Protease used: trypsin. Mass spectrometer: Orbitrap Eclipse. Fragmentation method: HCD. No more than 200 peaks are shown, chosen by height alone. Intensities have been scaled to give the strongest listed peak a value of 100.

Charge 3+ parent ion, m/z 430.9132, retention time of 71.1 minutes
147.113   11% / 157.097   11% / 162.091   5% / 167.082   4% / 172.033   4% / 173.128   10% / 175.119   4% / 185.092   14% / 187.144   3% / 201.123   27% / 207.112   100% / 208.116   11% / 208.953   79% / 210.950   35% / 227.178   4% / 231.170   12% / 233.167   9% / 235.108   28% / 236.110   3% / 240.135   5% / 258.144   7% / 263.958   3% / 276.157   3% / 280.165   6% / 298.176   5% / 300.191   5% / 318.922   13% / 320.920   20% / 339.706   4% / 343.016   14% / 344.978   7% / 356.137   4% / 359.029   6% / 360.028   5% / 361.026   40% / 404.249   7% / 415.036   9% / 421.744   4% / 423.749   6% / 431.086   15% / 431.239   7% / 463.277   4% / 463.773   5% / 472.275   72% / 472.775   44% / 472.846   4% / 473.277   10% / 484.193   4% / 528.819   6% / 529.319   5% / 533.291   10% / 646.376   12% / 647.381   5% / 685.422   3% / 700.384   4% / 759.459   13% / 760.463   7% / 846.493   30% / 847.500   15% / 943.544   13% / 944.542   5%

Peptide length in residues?
Peptide length = 11 residues.

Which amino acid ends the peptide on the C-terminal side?
It is lysine (K).

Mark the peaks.
y1	147.11
int. PS-28	157.10
int. PS-18	167.08
int. SL-28	173.13
int. PS	185.09
int. SL	201.12
a2	207.11
a2 13C	208.12
b2	235.11
b2 13C	236.11
y2-18	258.14
y2	276.16
int. IPS-18	280.17
int. IPS	298.18
y3	404.25
y7^2	423.75
y8^2	472.28
y8^2 13C	472.78
y8^2 13C2	473.28
y9^2	528.82
y9^2 13C	529.32
y4	533.29
y5	646.38
y5 13C	647.38
y6	759.46
y6 13C	760.46
y7	846.49
y7 13C	847.50
y8	943.54
y8 13C	944.54

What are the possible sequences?
SFIPSLIEKEK
Reliability: 99%

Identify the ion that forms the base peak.
At m/z 207.112 the ion is a2, which denotes the first 2 residues (SF), charge 1+, minus CO.

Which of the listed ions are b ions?
b2.

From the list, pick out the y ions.
y1, y2, y3, y4, y5, y6, y7, y8 and y9.